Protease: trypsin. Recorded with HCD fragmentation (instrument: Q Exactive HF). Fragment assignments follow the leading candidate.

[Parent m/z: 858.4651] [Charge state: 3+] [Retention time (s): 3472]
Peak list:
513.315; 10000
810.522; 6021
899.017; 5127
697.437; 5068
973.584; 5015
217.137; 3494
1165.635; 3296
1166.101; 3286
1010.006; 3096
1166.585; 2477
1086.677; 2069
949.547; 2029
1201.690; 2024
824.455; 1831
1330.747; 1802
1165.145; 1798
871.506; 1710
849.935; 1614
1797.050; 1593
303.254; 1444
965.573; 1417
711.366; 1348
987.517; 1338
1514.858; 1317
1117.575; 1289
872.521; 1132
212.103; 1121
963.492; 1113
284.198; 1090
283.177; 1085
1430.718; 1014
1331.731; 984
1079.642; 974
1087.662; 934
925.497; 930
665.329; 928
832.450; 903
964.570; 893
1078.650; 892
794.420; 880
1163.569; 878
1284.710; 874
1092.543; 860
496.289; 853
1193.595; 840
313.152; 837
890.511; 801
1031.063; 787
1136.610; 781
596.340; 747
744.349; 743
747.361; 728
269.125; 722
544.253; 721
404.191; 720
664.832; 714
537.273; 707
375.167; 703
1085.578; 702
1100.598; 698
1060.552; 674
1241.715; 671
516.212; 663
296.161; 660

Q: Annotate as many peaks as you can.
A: 513.32 y4, 697.44 y5 +K(+56.03), 810.52 y6 +L, 973.58 y7 +Y, 1086.68 y8 +L, 1201.69 y9 +D, 1330.75 y10 +E, 1514.86 y11 +K(+56.03), 1797.05 y14 +PGK, 899.02 y14^2, 949.55 y15^2 +T, 1031.06 y16^2 +Y, 1136.61 y18^2 +PN, 1165.15 y19^2 +G, 744.35 b13^2, 496.29 y4-17, 890.51 y14-17^2, 217.14 a2, 212.10 PN internal, 269.13 GPN internal, 283.18 PGK internal, 375.17 PNY internal, 596.34 PGKK(+56.03)E internal, 711.37 PGKK(+56.03)ED internal

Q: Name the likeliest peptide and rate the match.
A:
* IMGPNYTPGKK(+56.03)EDLYLK(+56.03)PIQR (good, 85%)

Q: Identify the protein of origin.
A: Elongation factor 2 (EEF2, P13639), residues 429 to 449.